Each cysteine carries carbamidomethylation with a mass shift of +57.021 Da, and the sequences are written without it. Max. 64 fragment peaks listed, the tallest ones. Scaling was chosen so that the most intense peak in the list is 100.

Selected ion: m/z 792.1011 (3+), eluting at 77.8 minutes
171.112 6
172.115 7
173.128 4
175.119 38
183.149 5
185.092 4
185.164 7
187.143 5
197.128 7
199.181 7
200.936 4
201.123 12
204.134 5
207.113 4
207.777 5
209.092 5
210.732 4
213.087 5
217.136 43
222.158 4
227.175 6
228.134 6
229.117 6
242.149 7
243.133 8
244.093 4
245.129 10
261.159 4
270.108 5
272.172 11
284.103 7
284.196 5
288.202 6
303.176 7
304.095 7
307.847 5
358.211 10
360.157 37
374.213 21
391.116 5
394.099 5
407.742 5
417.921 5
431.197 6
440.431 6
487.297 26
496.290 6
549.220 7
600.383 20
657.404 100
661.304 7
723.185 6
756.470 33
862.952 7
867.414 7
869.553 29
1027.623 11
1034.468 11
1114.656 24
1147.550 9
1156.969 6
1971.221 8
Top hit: MIDMGIEPFLLSSALVGLIAQR [high]
Mods: none; Molecular formula: C107H180N26O30S2; Precursor error: +0.6 ppm; Bond coverage: 15 of 21; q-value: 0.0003; Protein match: Type II secretion system protein E (Cthe_1107, A3DEG0); Protein positions: 652-673; Measured neutral mass: 2373.281 Da
Annotation:
  657.404 y6
  217.136 a2
  175.119 y1
  360.157 b3
  756.470 y7
  869.553 y8
  487.297 y4
  1114.656 y11
  374.213 y3
  600.383 y5
  201.123 int(LS)
  1034.468 b9
  1027.623 y10
  245.129 b2
  358.211 int(PFL)
  1147.550 b10
  243.133 int(IE)
  303.176 y2
  661.304 b6
  199.181 int(LL-CO)
  304.095 int(DMG)
  227.175 int(LL)
  431.197 int(MGIE)
  229.117 int(ID)
  171.112 int(GI)
  284.196 int(ALV)
  261.159 int(FL)
  173.128 int(LS-CO)

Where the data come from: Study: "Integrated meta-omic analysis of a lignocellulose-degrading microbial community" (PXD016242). Sample details: organism: SEM1b microbial consortium (Ruminiclostridium thermocellum, Coprothermobacter proteolyticus, Methanothermobacter thermautotrophicus and others); material: cells from culture; medium: spruce cellulose medium; time: 18 h. Proteolysis: trypsin. Measured on Q Exactive (HCD).